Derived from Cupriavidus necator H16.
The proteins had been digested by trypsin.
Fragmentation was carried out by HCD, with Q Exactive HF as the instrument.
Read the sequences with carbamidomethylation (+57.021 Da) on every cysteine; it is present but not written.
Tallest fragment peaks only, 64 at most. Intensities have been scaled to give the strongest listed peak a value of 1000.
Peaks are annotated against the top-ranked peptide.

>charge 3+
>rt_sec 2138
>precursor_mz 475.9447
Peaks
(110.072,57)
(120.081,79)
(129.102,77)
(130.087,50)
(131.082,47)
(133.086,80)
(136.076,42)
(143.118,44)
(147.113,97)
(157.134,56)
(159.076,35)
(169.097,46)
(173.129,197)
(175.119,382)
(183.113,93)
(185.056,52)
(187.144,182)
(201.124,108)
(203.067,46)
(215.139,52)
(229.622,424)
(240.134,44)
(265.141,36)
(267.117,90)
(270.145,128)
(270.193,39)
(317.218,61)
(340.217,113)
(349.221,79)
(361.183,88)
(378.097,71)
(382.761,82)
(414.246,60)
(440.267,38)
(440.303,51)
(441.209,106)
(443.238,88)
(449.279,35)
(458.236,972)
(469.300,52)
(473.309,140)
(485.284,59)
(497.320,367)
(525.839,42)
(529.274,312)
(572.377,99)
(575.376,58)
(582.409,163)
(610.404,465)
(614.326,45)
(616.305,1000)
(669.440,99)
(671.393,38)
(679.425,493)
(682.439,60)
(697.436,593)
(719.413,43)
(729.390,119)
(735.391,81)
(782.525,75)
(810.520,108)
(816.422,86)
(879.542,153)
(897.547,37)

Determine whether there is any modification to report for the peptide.
No, nothing to report.

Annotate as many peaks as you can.
y1 (175.119); y3 (361.183); y4 (458.236); y4^2 (229.622); y5 (529.274); y5^2 (265.141); y6 (616.305); y7 (729.390); y8 (816.422); b2 (270.193); b5 (497.320); b6 (610.404); b7 (697.436); b7^2 (349.221); b8 (810.520); b9 (897.547); b9^2 (449.279); y4-17 (441.209); b7-18 (679.425); b7-18^2 (340.217); b9-18 (879.542); a6 (582.409); a7 (669.440); a8 (782.525); int SA-28 (131.082); int SA (159.076); int AP (169.097); int LS-28 (173.129); int LS-18 (183.113); int LS (201.124); int APA (240.134)

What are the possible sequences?
* RLVAGLSLSAPADR (0.99)